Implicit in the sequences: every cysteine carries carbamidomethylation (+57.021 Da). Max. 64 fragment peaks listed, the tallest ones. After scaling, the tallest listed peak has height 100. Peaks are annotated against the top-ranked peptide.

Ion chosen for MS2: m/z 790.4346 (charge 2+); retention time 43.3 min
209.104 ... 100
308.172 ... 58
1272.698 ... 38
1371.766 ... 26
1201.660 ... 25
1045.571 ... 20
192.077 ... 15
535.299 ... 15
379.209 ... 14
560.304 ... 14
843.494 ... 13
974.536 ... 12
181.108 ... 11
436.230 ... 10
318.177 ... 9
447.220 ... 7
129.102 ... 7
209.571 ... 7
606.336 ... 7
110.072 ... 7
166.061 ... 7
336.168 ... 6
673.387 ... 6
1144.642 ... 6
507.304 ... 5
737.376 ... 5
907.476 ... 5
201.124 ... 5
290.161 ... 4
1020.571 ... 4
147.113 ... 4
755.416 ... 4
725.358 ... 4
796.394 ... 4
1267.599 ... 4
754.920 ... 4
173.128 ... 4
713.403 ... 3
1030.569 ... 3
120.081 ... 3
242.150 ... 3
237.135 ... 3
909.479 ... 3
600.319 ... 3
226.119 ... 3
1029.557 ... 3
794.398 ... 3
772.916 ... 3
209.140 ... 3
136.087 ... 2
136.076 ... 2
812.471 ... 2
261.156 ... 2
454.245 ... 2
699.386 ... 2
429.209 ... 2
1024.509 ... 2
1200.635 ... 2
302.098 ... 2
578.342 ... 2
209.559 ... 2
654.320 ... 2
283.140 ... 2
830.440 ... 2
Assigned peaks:
y1	147.113
y2	261.156
y3	318.177
y4	447.220
y5	560.304
y6	673.387
y8	843.494
y9	974.536
y10	1045.571
y11	1144.642
y12	1201.660
y13	1272.698
y14	1371.766
y15 2+	754.920
b2	209.104
b3	308.172
b4	379.209
b5	436.230
b6	535.299
b7	606.336
b8	737.376
b9	794.398
b10	907.476
b10 2+	454.245
b11	1020.571
y1-H2O	129.102
y4-H2O	429.209
b3-H2O	290.161
a2	181.108
a6	507.304
a7	578.342
HV-CO internal	209.140
HV internal	237.135
immonium H	110.072
y15 2+ iso1	755.416
Candidate sequences:
#1 AHVAGVAMGLILEGNK, probability 99%
PTMs: none | Monoisotopic mass: 1578.8552 Da | Precursor mass error: -0.3 ppm | Bonds covered: 15 of 15 | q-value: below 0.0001 | Order not fixed by the main ion series: none

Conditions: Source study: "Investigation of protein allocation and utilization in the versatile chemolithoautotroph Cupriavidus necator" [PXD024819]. The origin of the sample is Cupriavidus necator H16. The sample: strain: H16 (DSM 428); genome: GCA_000009285.2; material: whole cells; setting: chemostat steady state; medium: minimal medium, ammonium limitation (fructose carbon source); dilution rate: 0.20 per hour. Proteolysis was carried out with trypsin. Fragment spectra were generated by HCD and measured on Q Exactive HF.